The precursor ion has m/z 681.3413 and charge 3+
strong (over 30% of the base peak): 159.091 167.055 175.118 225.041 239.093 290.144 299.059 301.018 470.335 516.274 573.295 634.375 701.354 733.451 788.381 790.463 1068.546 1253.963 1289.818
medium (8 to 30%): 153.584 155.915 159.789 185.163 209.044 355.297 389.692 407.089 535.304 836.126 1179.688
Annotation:
159.091: imm W
516.274: y5
573.295: y6
634.375: b6
701.354: y8
788.381: y9
733.451: b7
790.463: b8
1068.546: b10
535.304: b5
Match: RHAVAVVGYDWSGAGPGTNK (very likely)
Modified residues: none
Formula: C90H136N28O27
Intensity explained: 40%
Bond coverage: 9 of 19
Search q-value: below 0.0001
From protein: Uncharacterized protein (NITMOv2_4842, A0A0K2GJS9)
Protein positions: 263-282
Neutral mass: 2041.002 Da
Order not shown by the fragments: R1-A5, Y9-D10, G13-A14, P16-K20

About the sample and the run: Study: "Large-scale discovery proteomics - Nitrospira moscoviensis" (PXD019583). Sampled organism(s): Nitrospira moscoviensis. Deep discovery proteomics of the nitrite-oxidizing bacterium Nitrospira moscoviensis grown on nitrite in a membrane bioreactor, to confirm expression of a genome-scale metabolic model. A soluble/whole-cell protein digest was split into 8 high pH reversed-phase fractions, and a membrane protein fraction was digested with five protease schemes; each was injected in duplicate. Sample details: run type: fraction series; strain: M-1; genome: NZ_CP011801.1; material: cells; medium: NOB mineral salts medium with nitrite; setting: membrane bioreactor, steady state; extract: soluble protein fraction, high pH reversed-phase fractionated; fraction: high pH fraction 8. Cleavage enzyme: trypsin. Measurements were performed with Q Exactive as the instrument.